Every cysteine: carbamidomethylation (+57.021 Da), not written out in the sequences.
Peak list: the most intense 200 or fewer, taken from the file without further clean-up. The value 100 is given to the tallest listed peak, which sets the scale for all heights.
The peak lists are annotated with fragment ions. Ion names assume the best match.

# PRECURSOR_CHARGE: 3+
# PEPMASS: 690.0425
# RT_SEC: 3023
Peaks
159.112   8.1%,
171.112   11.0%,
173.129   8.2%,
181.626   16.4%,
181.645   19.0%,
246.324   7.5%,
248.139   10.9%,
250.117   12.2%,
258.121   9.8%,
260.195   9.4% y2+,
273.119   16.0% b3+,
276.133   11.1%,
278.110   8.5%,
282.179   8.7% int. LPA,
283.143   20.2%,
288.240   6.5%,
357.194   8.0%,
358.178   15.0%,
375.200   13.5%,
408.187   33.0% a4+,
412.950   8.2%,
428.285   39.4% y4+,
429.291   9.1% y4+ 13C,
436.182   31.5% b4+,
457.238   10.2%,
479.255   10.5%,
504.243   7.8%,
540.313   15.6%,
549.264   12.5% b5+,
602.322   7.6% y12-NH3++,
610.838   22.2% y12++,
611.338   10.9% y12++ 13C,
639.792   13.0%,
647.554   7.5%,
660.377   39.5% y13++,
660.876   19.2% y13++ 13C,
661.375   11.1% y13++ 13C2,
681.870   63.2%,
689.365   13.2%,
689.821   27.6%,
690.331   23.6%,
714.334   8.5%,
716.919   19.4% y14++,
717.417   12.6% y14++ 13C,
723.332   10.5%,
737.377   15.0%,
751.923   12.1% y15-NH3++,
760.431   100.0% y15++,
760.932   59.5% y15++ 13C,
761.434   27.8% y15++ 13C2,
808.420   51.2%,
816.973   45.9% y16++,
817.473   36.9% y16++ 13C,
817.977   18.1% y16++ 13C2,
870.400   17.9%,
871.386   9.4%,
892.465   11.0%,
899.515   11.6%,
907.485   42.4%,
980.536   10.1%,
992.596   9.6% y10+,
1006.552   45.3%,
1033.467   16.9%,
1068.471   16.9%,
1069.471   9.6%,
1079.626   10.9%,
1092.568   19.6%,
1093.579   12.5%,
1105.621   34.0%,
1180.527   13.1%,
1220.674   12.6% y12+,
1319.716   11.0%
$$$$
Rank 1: ASNYISIVNNGSHGLLPAIK
Posterior probability: 90%
Intensity explained: 45%
Bonds covered: 9 of 19
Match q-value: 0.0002
Source protein: Vacuole morphology and inheritance protein 14 (VAC14, Q06708)
Organism: Saccharomyces cerevisiae
Another precursor seems to contribute: TPFYFDEFNAK, 2+, precursor 689.82. Ions: y6+ 723.332, y7+ 870.400, y8+ 1033.467, y9+ 1180.527

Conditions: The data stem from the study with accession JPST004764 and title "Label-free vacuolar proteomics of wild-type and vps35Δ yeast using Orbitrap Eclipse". The material is from Saccharomyces cerevisiae. Conditions of this sample: strain: BY4741; material: isolated vacuoles; genotype: wild type; time: stationary phase. Protease: trypsin. MS2 spectra: HCD, acquired on Orbitrap Eclipse.